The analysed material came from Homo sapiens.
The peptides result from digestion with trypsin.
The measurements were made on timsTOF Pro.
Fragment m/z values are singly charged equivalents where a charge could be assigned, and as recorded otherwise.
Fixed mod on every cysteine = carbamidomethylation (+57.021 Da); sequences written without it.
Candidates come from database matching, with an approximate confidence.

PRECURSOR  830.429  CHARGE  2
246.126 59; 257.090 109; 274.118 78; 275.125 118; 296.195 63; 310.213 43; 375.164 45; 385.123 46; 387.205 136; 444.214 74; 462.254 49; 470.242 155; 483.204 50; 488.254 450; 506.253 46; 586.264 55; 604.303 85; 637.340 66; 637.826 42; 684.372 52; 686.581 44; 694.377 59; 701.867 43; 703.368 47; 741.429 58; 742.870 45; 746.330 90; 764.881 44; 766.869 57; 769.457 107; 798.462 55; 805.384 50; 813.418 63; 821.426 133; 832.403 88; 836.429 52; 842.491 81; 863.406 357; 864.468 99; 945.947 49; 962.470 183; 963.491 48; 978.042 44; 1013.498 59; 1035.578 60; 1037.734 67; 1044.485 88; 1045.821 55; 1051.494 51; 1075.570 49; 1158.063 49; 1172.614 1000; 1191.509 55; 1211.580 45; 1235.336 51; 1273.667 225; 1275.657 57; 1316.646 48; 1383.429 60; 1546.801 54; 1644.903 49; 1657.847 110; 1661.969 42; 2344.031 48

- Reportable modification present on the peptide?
  Modifications to report: none.

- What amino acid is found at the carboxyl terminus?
  R (arginine).

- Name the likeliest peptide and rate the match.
  LCITPLVCVLNSDR
Conf.: high
Alternatives: -

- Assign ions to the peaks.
  604.303 y5
703.368 y6
863.406 y7
962.470 y8
1075.570 y9
1172.614 y10
1273.667 y11
637.340 y11^2
1546.801 y13
274.118 b2
387.205 b3
488.254 b4
764.881 y13-H2O^2
470.242 b4-H2O
246.126 a2
821.426 precursor-H2O^2
310.213 int. PLV

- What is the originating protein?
  Schlafen family member 5 (SLFN5, Q08AF3), residues 488 to 501.

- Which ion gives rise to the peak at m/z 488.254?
  m/z 488.254 is labelled b4, which refers to the first 4 residues (LCIT), charge 1+.

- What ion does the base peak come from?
  The m/z 1172.614 peak is y10, meaning the last 10 residues (PLVCVLNSDR), charge 1+.